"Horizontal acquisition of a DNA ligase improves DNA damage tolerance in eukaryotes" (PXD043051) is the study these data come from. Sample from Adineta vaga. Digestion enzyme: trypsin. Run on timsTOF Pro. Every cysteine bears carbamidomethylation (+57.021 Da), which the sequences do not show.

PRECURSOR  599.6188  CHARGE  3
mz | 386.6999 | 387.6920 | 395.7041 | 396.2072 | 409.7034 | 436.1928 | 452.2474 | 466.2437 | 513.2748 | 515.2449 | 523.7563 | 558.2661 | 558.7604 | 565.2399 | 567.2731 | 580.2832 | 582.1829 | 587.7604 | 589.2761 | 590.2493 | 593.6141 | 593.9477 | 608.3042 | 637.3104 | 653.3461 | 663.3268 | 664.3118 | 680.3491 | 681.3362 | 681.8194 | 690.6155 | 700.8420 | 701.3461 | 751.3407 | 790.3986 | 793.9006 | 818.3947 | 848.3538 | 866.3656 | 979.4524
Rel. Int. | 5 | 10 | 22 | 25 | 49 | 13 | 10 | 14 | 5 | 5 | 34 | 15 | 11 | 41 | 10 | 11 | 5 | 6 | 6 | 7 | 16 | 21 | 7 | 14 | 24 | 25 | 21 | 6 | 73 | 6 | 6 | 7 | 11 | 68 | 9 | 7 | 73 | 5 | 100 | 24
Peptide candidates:
1) FREFTHIDSVETCR: 99%
PTMs: only the fixed ones | Theoretical neutral mass: 1795.8312 Da | Precursor error: +1.9 ppm | Matched intensity: 77% | Backbone bonds with an ion: 8 of 13 | Stretches of unproven order: F1-F4, T12-R14
Assigned peaks:
y(7): 866.3656
b(5): 681.3362
b(6): 818.3947
y(6): 751.3407
b(6)++: 409.7034
y(4): 565.2399
b(8)++: 523.7563
b(5)-H2O: 663.3268
y(8): 979.4524
y(5): 664.3118
prec-NH3+++: 593.9477
prec-H2O+++: 593.6141
b(9)-H2O++: 558.2661
b(7)++: 466.2437
y(3): 436.1928
y(9)++: 558.7604
b(4): 580.2832
b(9)++: 567.2731
a(6): 790.3986
b(8)-NH3++: 515.2449
y(7)-H2O: 848.3538